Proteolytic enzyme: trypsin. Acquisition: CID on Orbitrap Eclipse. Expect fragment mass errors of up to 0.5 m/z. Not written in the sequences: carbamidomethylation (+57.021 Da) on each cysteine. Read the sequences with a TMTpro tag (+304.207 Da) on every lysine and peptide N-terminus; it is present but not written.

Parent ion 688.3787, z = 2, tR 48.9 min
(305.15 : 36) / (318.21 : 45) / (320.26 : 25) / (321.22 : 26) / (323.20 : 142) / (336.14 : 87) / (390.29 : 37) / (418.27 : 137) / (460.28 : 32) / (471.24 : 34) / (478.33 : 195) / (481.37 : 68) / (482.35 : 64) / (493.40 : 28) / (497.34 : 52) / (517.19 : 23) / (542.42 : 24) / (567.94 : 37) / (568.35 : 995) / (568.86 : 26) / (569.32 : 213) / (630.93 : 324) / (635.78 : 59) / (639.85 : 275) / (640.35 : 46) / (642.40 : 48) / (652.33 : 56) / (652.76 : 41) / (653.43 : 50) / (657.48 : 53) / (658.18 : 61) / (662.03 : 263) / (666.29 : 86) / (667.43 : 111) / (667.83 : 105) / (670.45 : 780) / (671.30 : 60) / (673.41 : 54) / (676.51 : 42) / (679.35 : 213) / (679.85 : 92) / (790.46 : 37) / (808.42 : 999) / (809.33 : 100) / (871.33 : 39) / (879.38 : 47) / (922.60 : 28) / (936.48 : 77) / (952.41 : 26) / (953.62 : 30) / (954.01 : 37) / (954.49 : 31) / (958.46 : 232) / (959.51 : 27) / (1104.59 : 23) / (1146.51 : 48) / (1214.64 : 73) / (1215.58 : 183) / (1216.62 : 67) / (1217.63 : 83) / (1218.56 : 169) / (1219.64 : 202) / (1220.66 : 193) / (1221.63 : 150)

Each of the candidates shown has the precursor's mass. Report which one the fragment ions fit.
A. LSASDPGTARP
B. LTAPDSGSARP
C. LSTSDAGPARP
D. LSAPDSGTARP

Option C. Matches among the b and y ions: 5 for A, 4 for B, 10 for C and 6 for D.

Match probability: 99%
Annotated peaks:
a1+: 390.29
b1+: 418.27
y5+: 497.34
y6+: 568.35
b10++: 630.93
y7-NH3+: 666.29
prec-H2O++: 679.35
b5-H2O+: 790.46
b5+: 808.42
b5+ iso1: 809.33
y9+: 871.33
b6+: 879.38
b7+: 936.48
y10+: 958.46
y10+ iso1: 959.51
b9+: 1104.59